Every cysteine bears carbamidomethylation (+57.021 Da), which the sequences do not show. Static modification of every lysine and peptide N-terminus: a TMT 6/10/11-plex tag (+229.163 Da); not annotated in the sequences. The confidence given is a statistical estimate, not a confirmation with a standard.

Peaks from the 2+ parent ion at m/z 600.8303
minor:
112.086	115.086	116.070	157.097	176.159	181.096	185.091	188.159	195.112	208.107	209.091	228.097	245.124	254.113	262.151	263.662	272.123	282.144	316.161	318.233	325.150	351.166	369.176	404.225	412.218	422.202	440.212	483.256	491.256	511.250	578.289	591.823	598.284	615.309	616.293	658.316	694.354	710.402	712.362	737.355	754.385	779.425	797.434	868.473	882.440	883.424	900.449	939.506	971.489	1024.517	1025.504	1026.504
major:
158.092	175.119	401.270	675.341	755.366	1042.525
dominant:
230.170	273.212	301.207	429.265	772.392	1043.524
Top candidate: AQPPSSAASR
Probability correct: 0.99
Other candidates: none in contention
Modifications: only the fixed ones | Elemental formula: C47[13C]4H86N15[15N]O17 | Cleavages seen: 9 of 9 | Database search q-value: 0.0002 | Protein: Eukaryotic translation initiation factor 4 gamma 1 (EIF4G1, Q04637) | Precursor neutral mass: 1199.646 Da | Residues the ladder does not order: none
Fragment ions:
m/z 175.119: y(1)
m/z 262.151: y(2)
m/z 404.225: y(4)
m/z 491.256: y(5)
m/z 578.289: y(6)
m/z 675.341: y(7)
m/z 772.392: y(8)
m/z 900.449: y(9)
m/z 301.207: b(1)
m/z 429.265: b(2)
m/z 710.402: b(5)
m/z 797.434: b(6)
m/z 868.473: b(7)
m/z 939.506: b(8)
m/z 158.092: y(1)-NH3
m/z 245.124: y(2)-NH3
m/z 316.161: y(3)-NH3
m/z 658.316: y(7)-NH3
m/z 754.385: y(8)-H2O
m/z 755.366: y(8)-NH3
m/z 882.440: y(9)-H2O
m/z 883.424: y(9)-NH3
m/z 779.425: b(6)-H2O
m/z 273.212: a(1)
m/z 401.270: a(2)
m/z 591.823: prec-H2O^2
m/z 157.097: int(PS-CO)
m/z 185.091: int(PS)
m/z 195.112: int(PP)
m/z 254.113: int(PSS-H2O)
m/z 272.123: int(PSS)
m/z 282.144: int(PPS)
m/z 369.176: int(PPSS)
m/z 440.212: int(PPSSA)
m/z 511.250: int(PPSSAA)
m/z 112.086: imm. R-NH3
m/z 230.170: tag ion

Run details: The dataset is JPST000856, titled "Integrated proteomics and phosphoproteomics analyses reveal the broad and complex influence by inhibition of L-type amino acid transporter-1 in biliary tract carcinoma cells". Taxonomy: Homo sapiens. Sample details: strain: KKU-213; material: biliary tract cancer cells; extract: whole proteome. Protein digestion was performed with trypsin. Measurements were performed with Q Exactive as the instrument.